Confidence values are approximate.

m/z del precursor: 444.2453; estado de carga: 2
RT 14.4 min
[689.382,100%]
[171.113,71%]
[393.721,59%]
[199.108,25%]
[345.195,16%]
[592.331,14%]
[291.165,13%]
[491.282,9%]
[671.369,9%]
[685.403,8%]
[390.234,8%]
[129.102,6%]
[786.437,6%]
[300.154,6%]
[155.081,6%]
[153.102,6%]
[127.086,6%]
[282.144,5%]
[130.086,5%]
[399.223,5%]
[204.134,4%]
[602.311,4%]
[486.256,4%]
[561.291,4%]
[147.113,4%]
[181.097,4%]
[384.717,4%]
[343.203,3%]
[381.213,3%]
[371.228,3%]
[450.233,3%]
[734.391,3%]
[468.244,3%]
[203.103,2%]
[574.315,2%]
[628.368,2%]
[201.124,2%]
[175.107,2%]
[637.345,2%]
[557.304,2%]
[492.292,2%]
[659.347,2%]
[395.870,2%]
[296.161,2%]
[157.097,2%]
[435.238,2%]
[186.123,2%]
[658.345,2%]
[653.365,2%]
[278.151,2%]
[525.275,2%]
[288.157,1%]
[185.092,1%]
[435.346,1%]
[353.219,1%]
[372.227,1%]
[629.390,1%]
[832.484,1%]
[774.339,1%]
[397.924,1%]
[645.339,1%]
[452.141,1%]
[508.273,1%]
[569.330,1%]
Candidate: TPPTTVSGK
Confidence: near certain
Runners-up: -
Modifications: none
Formula: C38H66N10O14
Theoretical neutral mass: 886.4760 Da
Precursor mass error: +0.1 ppm
Cleavages seen: 8 of 8
Observed mass: 886.476 Da
Interpreted peaks: y1-H2O = 129.102, y1-NH3 = 130.086, y1 = 147.113, a2 = 171.113, internal TT-CO = 175.107, b2-H2O = 181.097, internal TT-H2O = 185.092, y2-H2O = 186.123, b2 = 199.108, internal TV = 201.124, internal TT = 203.103, y2 = 204.134, b3-H2O = 278.151, internal PTT-H2O = 282.144, y6-NH3²⁺ = 288.157, y3 = 291.165, b3 = 296.161, internal PTT = 300.154, y7²⁺ = 345.195, y4-H2O = 372.227, y8-H2O²⁺ = 384.717, y4 = 390.234, y8²⁺ = 393.721, internal PTTV = 399.223, precursor-H2O²⁺ = 435.238, internal PTTVS = 486.256, y5 = 491.282, y6-H2O = 574.315, y6 = 592.331, y7-H2O = 671.369, y7 = 689.382, y8 = 786.437

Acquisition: Conditions of this sample: run type: standard. Fragmentation type: HCD. Sample: chemically synthesised peptides.